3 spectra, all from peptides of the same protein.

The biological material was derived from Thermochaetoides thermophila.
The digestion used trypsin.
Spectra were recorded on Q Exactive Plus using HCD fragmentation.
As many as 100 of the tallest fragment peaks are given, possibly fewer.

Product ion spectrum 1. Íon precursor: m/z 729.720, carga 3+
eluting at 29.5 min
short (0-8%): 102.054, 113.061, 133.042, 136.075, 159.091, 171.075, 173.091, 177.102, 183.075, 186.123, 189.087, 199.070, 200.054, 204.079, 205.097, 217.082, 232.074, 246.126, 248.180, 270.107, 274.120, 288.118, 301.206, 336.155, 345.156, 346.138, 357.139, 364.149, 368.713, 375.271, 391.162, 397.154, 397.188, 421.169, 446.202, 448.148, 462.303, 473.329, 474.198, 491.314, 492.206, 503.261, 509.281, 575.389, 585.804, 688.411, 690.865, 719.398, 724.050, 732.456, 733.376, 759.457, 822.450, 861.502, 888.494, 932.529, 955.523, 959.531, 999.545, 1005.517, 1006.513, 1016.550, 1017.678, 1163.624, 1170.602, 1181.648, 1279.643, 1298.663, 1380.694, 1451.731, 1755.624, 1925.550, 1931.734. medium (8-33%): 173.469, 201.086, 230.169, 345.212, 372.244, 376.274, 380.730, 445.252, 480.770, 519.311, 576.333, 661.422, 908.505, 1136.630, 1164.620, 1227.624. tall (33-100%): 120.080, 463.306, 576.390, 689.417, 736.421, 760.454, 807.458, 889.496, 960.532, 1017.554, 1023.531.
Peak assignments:
mz,ion
376.27,y1 +K(tmt)
463.31,y2 +S
576.39,y3 +I
736.42,y4 +C(cam)
368.71,y4++
807.46,y5 +A
908.51,y6 +T
1023.53,y7 +N(deam)
1170.60,y8 +F
585.80,y8++
1227.62,y9 +G
1298.66,y10 +A
301.21,b1 +(tmt)-A
372.24,b2 +A
519.31,b3 +F
576.33,b4 +G
689.42,b5 +L
760.45,b6 +A
889.50,b7 +E
960.53,b8 +A
1017.55,b9 +G
1164.62,b10 +F
1279.64,b11 +N(deam)
1380.69,b12 +T
1451.73,b13 +A
719.40,y4-NH3
1005.52,y7-H2O
1006.51,y7-NH3
503.26,y7-H2O++
999.55,b9-H2O
491.31,a3
661.42,a5
732.46,a6
861.50,a7
1136.63,a10
724.05,precursor-NH3+++
173.09,internal TA
177.10,internal FG-CO
183.08,internal AE-H2O
189.09,internal N(deam)T-CO
199.07,internal N(deam)T-H2O
201.09,internal AE
204.08,internal AC(cam)-CO
205.10,internal FG
217.08,internal N(deam)T
232.07,internal AC(cam)
246.13,internal C(cam)I-CO
270.11,internal N(deam)TA-H2O
274.12,internal C(cam)I
288.12,internal N(deam)TA
345.16,internal AC(cam)I
346.14,internal FN(deam)T-H2O
364.15,internal FN(deam)T
391.16,internal AGFN(deam)
421.17,internal GFN(deam)T
446.20,internal TAC(cam)I
448.15,internal N(deam)TAC(cam)
102.05,immonium E
120.08,immonium F
133.04,immonium C(cam)
230.17,whole tag
Top candidate: (tmt)-AAFGLAEAGFN(deam)TAC(cam)ISK(tmt)
How sure: 99%
Other candidates: none found

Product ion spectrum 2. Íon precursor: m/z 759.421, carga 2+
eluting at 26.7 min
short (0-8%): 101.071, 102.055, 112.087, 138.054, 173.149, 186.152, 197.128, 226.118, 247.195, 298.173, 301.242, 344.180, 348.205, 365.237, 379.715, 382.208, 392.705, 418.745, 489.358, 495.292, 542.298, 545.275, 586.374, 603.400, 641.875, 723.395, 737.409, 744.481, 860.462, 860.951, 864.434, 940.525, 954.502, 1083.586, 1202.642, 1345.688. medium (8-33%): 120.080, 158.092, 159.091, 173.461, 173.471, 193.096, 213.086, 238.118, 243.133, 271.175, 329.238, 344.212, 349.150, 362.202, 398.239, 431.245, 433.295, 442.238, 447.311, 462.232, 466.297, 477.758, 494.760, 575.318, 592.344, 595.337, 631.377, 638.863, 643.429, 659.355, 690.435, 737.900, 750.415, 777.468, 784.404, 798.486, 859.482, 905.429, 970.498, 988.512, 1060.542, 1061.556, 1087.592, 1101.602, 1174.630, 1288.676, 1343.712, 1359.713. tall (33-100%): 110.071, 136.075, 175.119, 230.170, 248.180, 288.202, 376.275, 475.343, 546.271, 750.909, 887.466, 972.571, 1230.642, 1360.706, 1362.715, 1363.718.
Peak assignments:
mz,ion
175.12,y1 +R
288.20,y2 +L
631.38,y5 +TLE
859.48,y7 +VE
972.57,y8 +L
1087.59,y9 +D
1174.63,y10 +S
344.21,b1 +(tmt)-N
431.25,b2 +S
546.27,b3 +D
659.36,b4 +L
887.47,b6 +VE
988.51,b7 +T
1101.60,b8 +L
1230.64,b9 +E
1343.71,b10 +L
158.09,y1-NH3
271.18,y2-NH3
970.50,b7-H2O
1083.59,b8-H2O
1202.64,a9
750.42,precursor-H2O++
750.91,precursor-NH3++
344.18,internal ETL
102.06,immonium E
112.09,immonium R-NH3
230.17,whole tag
Top candidate: (tmt)-NSDLVETLELR
How sure: 99%
Other candidates: none found

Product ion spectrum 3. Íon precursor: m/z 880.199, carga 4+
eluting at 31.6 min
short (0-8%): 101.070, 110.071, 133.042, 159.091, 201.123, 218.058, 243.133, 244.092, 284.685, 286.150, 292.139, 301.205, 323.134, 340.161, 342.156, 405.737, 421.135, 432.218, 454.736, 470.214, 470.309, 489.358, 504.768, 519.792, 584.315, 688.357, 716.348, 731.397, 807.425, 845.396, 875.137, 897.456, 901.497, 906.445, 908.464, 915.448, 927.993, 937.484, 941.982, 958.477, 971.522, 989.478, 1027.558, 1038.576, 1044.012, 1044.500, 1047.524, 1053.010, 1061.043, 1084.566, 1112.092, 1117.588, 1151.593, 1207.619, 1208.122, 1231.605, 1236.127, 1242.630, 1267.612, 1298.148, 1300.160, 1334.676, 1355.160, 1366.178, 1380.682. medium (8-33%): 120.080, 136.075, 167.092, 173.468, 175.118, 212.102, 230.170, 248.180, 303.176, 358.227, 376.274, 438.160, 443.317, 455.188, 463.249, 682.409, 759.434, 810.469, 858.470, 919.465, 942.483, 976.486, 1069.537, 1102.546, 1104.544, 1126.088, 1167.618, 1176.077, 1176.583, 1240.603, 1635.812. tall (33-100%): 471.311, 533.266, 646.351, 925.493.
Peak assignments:
mz,ion
175.12,y1 +R
303.18,y3 +GA
432.22,y4 +E
533.27,y5 +T
646.35,y6 +I
759.43,y7 +L
919.47,y8 +C(cam)
976.49,y9 +G
1047.52,y10 +A
1104.54,y11 +G
1267.61,y12 +Y
1380.68,y13 +I
1635.81,y16 +PTG
915.45,y17++ +H(cam)
1053.01,y19++ +QF
1102.55,y20++ +V
1176.08,y21++ +F
1240.60,y22++ +E
301.21,b1 +(tmt)-A
358.23,b2 +G
471.31,b3 +L
682.41,b5 +PN
810.47,b6 +Q
925.49,b7 +D
1038.58,b8 +L
1167.62,b9 +E
941.98,b14++
1069.54,b17++ +PTG
1126.09,b18++ +I
1207.62,b19++ +Y
1236.13,b20++ +G
1300.16,b22++ +AG
286.15,y3-NH3
958.48,y9-H2O
906.45,y17-H2O++
1044.01,y19-H2O++
1044.50,y19-NH3++
1231.61,y22-H2O++
908.46,b7-NH3
443.32,a3
212.10,internal PN
218.06,internal GC(cam)
243.13,internal LE
244.09,internal QD
292.14,internal H(cam)P
340.16,internal PNQ
342.16,internal FH(cam)
455.19,internal PNQD
470.21,internal QFH(cam)
101.07,immonium Q
110.07,immonium H
120.08,immonium F
133.04,immonium C(cam)
136.08,immonium Y
230.17,whole tag
942.48,b14++ isotope
1176.58,y21++ isotope
1208.12,b19++ isotope
Top candidate: (tmt)-AGLPNQDLEFVQFH(cam)PTGIYGAGC(cam)LITEGAR
How sure: 90%
Other candidates: none found

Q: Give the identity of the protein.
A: Succinate dehydrogenase [ubiquinone] flavoprotein subunit, mitochondrial (CTHT_0057970, G0SCP6, Chaetomium thermophilum).

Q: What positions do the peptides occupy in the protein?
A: AAFGLAEAGFNTACISK (77-93), AGLPNQDLEFVQFHPTGIYGAGCLITEGAR (284-313), NSDLVETLELR (561-571).

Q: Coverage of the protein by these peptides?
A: 58 of its 649 residues (9%).